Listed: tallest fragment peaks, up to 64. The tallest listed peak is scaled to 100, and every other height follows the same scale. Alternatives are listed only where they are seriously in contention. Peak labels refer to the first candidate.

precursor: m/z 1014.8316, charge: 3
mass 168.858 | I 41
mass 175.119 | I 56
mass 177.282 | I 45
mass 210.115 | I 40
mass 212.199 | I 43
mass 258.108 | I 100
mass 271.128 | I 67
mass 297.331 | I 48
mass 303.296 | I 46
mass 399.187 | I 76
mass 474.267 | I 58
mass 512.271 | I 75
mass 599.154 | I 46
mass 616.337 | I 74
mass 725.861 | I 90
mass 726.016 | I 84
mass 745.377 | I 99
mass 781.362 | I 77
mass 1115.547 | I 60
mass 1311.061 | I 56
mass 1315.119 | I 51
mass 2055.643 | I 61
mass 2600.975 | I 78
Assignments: 175.119 (y1 +R); 474.267 (y4 +GLE); 616.337 (y6 +AA); 745.377 (y7 +E); 271.128 (b2 +[Acetyl]-VE); 399.187 (b3 +Q); 512.271 (b4 +L)
Peptide matches:
  [Acetyl]-VEQLDTAVITPAM[Oxidation]LEEEEQLEAAGLER: 90%
Elemental formula: C129H212N32O50S
Calculated mass: 3041.4751 Da
Precursor error: -0.7 ppm
Explained intensity: 34%
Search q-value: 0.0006
Neutral mass: 3041.473 Da
Order not shown by the fragments: V1-E2, D5-L20, G24-E26

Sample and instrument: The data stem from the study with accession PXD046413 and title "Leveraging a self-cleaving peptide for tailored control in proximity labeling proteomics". The sample was sourced from Homo sapiens. Recorded for this sample: material: cells; extract: streptavidin pull-down of biotinylated proteins. The digest was prepared with trypsin. These spectra were measured on Q Exactive HF. These are deconvoluted peaks, so an ion of higher charge, the precursor included, can appear at its 1+ m/z.